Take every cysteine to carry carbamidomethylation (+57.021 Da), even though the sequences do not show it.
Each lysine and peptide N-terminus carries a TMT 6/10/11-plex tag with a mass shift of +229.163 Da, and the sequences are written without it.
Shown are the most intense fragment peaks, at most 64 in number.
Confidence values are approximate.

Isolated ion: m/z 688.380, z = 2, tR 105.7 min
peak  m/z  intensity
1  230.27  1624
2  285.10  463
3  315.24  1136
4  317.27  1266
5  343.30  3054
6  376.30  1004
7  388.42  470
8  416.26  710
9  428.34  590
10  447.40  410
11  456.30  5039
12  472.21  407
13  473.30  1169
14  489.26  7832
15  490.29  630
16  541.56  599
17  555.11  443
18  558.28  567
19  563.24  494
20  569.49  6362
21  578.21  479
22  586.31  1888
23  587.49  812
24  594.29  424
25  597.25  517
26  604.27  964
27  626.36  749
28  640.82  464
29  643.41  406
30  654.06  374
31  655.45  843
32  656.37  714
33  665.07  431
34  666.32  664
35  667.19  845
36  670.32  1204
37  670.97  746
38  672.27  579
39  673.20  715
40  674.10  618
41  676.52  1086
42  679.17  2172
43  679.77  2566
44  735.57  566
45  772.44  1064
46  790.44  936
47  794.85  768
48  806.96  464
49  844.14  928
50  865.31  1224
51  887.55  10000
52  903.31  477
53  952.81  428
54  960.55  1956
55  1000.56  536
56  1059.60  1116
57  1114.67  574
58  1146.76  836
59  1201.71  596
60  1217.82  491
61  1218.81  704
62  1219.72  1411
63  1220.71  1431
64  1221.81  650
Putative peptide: SVGLWDLNSR, 99%
Modifications: only the fixed ones; Calculated mass: 1374.7459 Da; Intensity explained: 40%; Backbone bonds with an ion: 9 of 9; Source protein: Trehalase (PAPYR_6111, A0ABQ8UFV5); Protein's organism: Paratrimastix pyriformis; Precursor neutral mass: 1374.745 Da; Order not shown by the fragments: none
Explained peaks: {"b1": 317.27, "y3": 376.30, "a2": 388.42, "b2": 416.26, "b3": 473.30, "y4": 489.26, "y4 isotope": 490.29, "y5-H2O or b4": 586.31, "y5": 604.27, "b5 or y6-H2O": 772.44, "y6": 790.44, "b6": 887.55, "y8": 960.55, "b7": 1000.56, "y9": 1059.60, "b8": 1114.67, "b9": 1201.71}

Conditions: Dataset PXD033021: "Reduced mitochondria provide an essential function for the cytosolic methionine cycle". Derived from Paratrimastix pyriformis. Experimental condition: material: cells; tmt channels: differential centrifugation subcellular fractions (LOPIT). Enzymatic digestion was performed using trypsin. Spectra were acquired by CID fragmentation; the instrument was Orbitrap Fusion. Expect fragment mass errors of up to 0.5 m/z.